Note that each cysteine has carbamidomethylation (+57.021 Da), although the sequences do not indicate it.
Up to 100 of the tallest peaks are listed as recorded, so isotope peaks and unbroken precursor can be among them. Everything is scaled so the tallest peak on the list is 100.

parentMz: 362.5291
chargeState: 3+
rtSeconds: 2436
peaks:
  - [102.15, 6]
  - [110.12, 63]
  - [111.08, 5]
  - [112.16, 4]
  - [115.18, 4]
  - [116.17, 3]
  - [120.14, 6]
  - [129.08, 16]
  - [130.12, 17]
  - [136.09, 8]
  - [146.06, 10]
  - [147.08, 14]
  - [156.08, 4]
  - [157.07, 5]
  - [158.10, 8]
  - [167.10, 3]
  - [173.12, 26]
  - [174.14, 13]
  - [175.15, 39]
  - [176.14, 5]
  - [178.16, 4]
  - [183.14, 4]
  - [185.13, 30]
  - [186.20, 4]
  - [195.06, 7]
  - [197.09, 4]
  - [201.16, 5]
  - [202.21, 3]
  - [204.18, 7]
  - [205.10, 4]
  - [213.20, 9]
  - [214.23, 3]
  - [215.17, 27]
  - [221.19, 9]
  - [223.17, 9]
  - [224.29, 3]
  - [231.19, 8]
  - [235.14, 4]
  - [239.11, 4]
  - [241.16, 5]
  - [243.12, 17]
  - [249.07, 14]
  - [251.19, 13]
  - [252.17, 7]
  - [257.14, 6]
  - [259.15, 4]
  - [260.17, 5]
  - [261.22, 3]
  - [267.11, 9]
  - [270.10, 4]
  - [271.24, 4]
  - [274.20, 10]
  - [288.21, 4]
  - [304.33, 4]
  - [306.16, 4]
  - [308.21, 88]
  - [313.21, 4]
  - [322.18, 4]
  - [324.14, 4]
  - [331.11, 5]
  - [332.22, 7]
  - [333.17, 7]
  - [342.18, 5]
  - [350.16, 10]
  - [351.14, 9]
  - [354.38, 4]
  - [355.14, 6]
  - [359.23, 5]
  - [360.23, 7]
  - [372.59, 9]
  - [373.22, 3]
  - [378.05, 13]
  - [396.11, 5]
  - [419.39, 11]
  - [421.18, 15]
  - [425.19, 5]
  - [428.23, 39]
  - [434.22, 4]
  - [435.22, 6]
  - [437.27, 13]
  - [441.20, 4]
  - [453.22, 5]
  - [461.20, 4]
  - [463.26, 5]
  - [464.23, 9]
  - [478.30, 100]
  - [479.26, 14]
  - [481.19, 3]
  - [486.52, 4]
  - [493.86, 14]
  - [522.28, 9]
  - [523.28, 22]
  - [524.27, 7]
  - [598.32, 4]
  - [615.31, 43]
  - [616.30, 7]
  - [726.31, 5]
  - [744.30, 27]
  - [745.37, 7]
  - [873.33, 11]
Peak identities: [(175.15, "y1 +R"), (274.20, "y2 +V"), (421.18, "y3 +F"), (478.30, "y4 +G"), (615.31, "y5 +H"), (308.21, "y5²⁺"), (744.30, "y6 +E"), (372.59, "y6²⁺"), (249.07, "y6³⁺"), (873.33, "y7 +E"), (437.27, "y7²⁺"), (493.86, "y8²⁺ +L"), (213.20, "b2 +VL"), (342.18, "b3 +E"), (333.17, "b6²⁺ +EHG"), (157.07, "y1-H2O"), (257.14, "y2-NH3"), (428.23, "y7-H2O²⁺"), (195.06, "b2-H2O"), (185.13, "a2"), (110.12, "H immonium"), (479.26, "y4 isotope"), (616.30, "y5 isotope"), (745.37, "y6 isotope")]
Putative IDs:
#1 VLEEHGFVR - 99%
Chemical formula: C49H76N14O14; Calculated mass: 1084.5665 Da; Precursor mass error: -1.0 ppm; Matched intensity: 52%; Bond coverage: 8 of 8; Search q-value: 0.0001; From protein: Putative DNA-directed RNA polymerase beta subunit 1 (SPN3US_0023, G5DEB6); Position in protein: 177-185; Order not fixed by the main ion series: none

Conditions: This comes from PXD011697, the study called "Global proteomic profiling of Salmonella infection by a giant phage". Source species: Salmonella phage SPN3US. Sample details: material: cells; medium: M9CA medium with glucose. Enzymatic digestion was performed using trypsin. Analysis was carried out on Orbitrap Fusion Lumos. Expect fragment mass errors of up to 0.5 m/z.